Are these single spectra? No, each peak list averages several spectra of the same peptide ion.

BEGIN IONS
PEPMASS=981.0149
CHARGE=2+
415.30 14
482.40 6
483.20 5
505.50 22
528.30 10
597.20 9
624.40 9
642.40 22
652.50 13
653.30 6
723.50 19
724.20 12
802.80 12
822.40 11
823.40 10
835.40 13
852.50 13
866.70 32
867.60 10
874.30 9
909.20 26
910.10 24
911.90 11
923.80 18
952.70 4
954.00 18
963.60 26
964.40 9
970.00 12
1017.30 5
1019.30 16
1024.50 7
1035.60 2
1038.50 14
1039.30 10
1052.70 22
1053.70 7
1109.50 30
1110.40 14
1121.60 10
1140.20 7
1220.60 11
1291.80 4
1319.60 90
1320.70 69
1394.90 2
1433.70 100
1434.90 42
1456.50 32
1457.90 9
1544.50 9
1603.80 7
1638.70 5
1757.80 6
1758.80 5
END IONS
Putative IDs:
1. DIEGINPIAESVAFSLTGK - 0.99
Molecular formula: C87H141N21O30; Theoretical neutral mass: 1960.0153 Da; Protein: Inositol polyphosphate multikinase (arg82, Q9US14); Protein positions: 63-81; Species: Schizosaccharomyces pombe; Order not fixed by the main ion series: D1-E3, P7-I8, S15-T17, G18-K19
Peak labels: y5 (505.50) | y6 (652.50) | y7 (723.50) | y8 (822.40) | y10 (1038.50) | y11 (1109.50) | y13 (1319.60) | y14 (1433.70) | y16 (1603.80) | y16++ (802.80) | b4 (415.30) | b5 (528.30) | b6 (642.40) | b8 (852.50) | b10 (1052.70) | b14 (1456.50) | b17 (1757.80) | b6-H2O (624.40) | b8-NH3 (835.40) | b10-NH3 (1035.60) | b11-H2O (1121.60) | b12-H2O (1220.60) | b13-H2O (1291.80) | b16-H2O (1638.70) | a10 (1024.50) | y18++ or b9 (923.80) | y10 M+1 (1039.30) | b10 M+1 (1053.70) | y11 M+1 (1110.40) | y13 M+1 (1320.70) | b17 M+1 (1758.80)

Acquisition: Sample origin: Schizosaccharomyces pombe. Precursor fragmentation: CID. Expect fragment mass errors of up to 0.5 m/z.